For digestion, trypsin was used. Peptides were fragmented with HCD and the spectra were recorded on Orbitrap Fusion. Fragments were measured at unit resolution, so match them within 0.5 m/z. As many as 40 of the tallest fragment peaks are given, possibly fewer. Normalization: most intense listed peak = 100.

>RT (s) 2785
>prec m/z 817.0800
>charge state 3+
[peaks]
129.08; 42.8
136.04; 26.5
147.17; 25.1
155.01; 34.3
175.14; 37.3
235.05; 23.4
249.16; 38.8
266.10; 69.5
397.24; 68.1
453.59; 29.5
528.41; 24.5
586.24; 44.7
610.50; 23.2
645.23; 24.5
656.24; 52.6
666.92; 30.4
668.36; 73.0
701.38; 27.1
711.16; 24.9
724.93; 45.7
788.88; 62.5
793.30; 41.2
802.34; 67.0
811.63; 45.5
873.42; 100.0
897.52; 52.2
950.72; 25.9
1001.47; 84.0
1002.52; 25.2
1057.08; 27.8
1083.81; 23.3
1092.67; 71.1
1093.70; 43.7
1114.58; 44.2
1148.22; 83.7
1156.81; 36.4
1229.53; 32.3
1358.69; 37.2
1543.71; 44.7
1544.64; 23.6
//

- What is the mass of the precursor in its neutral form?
  Subtract 1.00728 from the m/z and multiply the result by 3: 2448.218 Da.

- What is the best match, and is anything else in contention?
  1. HQAYGVHLGQEDLQATDLNAIR: 0.99

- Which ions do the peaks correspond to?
  Y immonium 136.04 | y(1) 175.14 | b(2) 266.10 | b(7)++ 397.24 | b(8)++ 453.59 | y(5) 586.24 | b(11)++ 610.50 | b(6) 656.24 | b(12)++ 668.36 | y(6) 701.38 | b(13)++ 724.93 | b(14)++ 788.88 | b(7) 793.30 | y(7) 802.34 | y(8) 873.42 | y(16)++ 897.52 | y(9) 1001.47 | y(9) M+1 1002.52 | y(19)++ 1057.08 | y(20)-H2O++ or y(20)-NH3++ 1083.81 | y(20)++ 1092.67 | y(10) 1114.58 | y(21)++ 1156.81 | y(11) 1229.53 | y(12) 1358.69 | y(14) 1543.71 | y(14) M+1 1544.64

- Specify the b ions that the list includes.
  b2, b6, b7, b8, b11, b12, b13 and b14.

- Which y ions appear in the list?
  y1, y5, y6, y7, y8, y9, y10, y11, y12, y14, y16, y19, y20 and y21.